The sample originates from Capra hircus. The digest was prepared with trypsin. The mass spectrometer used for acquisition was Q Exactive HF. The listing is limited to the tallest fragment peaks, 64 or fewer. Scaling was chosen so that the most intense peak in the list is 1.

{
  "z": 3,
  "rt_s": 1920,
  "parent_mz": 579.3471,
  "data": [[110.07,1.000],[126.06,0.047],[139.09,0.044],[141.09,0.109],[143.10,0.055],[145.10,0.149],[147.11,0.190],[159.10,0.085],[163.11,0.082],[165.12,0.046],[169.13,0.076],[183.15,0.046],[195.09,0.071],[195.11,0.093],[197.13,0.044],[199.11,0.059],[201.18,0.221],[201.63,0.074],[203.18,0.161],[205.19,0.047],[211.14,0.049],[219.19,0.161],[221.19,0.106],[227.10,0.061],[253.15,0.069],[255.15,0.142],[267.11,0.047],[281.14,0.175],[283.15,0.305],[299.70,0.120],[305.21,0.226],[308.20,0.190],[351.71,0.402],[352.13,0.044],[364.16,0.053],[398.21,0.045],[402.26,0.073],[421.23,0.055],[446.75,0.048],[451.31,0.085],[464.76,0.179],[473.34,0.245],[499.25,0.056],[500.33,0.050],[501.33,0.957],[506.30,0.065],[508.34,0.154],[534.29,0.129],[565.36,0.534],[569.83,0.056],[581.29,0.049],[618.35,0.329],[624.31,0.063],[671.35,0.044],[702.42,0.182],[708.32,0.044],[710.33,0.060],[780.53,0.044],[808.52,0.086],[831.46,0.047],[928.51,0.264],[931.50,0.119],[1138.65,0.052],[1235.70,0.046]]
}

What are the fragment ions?
110.07 (H immonium), 501.33 (b2), 565.36 (y3), 351.71 (y4++), 618.35 (y9++), 928.51 (y6), 473.34 (a2), 305.21 (cleaved tag), 308.20 (int. PPL), 702.42 (y4), 464.76 (y6++), 508.34 (y2), 534.29 (int. PPLPE), 195.11 (int. PP), 808.52 (b5), 451.31 (y1), 169.13 (int. VP-CO), 402.26 (b1), 195.09 (int. HG), 227.10 (int. PE), 199.11 (int. PE-CO), 569.83 (y8++), 364.16 (int. PEH), 1138.65 (y8), 211.14 (int. PL), 831.46 (y5), 267.11 (int. EH), 183.15 (int. PL-CO), 1235.70 (y9), 671.35 (int. PPLPEH), 197.13 (int. VP), 780.53 (a5)

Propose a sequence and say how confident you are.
{"(itraq8)-PVPPLPEHGGK(itraq8)": "firm, 99%"}

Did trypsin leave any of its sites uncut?
It has none.

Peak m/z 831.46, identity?
The ion observed at m/z 831.46 is y5. It represents the last 5 residues (EHGGK), charge 1+.

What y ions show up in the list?
y1, y2, y3, y4, y5, y6, y8 and y9.